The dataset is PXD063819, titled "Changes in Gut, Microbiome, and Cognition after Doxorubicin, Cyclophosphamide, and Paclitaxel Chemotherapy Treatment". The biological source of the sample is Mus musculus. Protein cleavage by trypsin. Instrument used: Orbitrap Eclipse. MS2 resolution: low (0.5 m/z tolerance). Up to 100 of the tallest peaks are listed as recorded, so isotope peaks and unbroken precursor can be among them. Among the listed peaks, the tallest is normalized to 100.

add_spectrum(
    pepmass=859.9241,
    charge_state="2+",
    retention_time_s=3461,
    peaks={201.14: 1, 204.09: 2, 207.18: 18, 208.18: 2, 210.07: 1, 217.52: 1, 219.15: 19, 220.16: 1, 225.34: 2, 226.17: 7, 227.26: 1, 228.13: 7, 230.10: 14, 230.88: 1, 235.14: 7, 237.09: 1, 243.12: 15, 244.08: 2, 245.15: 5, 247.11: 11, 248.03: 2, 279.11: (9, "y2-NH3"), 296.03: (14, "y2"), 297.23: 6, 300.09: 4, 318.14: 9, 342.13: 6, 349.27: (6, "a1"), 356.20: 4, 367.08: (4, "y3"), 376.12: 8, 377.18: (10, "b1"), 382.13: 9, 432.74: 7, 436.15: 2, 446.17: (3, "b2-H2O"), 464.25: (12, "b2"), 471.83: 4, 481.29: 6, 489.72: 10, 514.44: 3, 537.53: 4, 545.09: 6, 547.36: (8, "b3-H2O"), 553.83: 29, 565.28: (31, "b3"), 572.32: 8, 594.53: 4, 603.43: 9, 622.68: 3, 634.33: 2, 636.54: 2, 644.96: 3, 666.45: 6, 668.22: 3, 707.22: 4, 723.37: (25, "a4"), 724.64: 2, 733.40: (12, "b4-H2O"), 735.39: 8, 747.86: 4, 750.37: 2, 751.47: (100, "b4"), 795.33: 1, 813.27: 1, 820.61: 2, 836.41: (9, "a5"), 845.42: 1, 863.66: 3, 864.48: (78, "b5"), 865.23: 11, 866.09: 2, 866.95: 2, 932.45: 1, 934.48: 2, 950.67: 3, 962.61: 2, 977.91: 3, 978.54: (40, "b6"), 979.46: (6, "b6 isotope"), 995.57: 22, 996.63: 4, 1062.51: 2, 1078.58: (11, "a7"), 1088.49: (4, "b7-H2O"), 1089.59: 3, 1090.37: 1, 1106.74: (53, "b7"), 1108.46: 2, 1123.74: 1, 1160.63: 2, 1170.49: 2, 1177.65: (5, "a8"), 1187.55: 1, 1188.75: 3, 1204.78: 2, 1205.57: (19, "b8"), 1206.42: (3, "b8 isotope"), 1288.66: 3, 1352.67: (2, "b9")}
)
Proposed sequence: (tmt)-FSTWINQVM(ox)AYN
Est. probability: 99%
Elemental formula: C76[13C]4H116N17[15N]O22S | Theoretical neutral mass: 1717.8337 Da | Error: -0.0 ppm | Cleavages seen: 10 of 11 | Taxon: Mus musculus | Neutral mass: 1717.834 Da | Order not fixed by the main ion series: Y11-N12